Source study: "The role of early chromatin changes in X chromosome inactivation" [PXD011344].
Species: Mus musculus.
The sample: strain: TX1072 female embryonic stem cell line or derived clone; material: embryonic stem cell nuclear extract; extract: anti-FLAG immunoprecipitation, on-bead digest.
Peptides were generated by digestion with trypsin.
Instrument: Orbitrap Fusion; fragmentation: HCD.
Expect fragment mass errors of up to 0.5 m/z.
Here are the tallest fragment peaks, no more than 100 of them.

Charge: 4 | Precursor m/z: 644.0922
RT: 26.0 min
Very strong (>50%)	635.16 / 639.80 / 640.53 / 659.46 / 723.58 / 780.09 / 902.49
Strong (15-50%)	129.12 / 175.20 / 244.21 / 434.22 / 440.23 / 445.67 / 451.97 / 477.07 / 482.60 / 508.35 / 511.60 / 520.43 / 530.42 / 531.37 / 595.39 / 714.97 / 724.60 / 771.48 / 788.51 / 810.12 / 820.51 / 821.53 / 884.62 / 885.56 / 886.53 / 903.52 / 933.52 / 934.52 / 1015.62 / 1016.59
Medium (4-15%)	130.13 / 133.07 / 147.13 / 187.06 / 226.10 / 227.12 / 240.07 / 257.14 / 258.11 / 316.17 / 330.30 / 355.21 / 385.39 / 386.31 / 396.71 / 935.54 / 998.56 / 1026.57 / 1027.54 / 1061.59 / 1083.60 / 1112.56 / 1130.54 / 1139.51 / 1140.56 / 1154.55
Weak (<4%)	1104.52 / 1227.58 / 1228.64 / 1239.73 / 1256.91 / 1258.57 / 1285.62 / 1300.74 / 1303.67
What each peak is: 129.12 (y1-H2O), 147.13 (y1), 257.14 (a2), 330.30 (y5(2+)), 440.23 (b10(3+)), 451.97 (y7(2+)), 508.35 (y8(2+)), 520.43 (b12(3+)), 530.42 (y4), 595.39 (b9(2+)), 639.80 (precursor-H2O(4+)), 659.46 (y5), 723.58 (b11(2+)), 780.09 (b12(2+)), 788.51 (y6), 820.51 (b6), 884.62 (b14-H2O(2+) or y7-H2O), 902.49 (y7), 903.52 (y7 13C), 933.52 (b7), 934.52 (b7 13C), 998.56 (y8-NH3), 1015.62 (y8), 1016.59 (y8 13C), 1061.59 (b8), 1256.91 (y10), 1300.74 (b10-NH3)
Sequence: QRYEDQLKQQQLLNEENLRK
Chance of being right: 99%
Modified residues: none | Molecular formula: C109H181N35O37 | Intensity explained: 57% | Protein match: ATPase family AAA domain-containing protein 3A (Atad3a, Q925I1) | Position in protein: 138-157 | Protein's organism: Mus musculus | Measured neutral mass: 2572.340 Da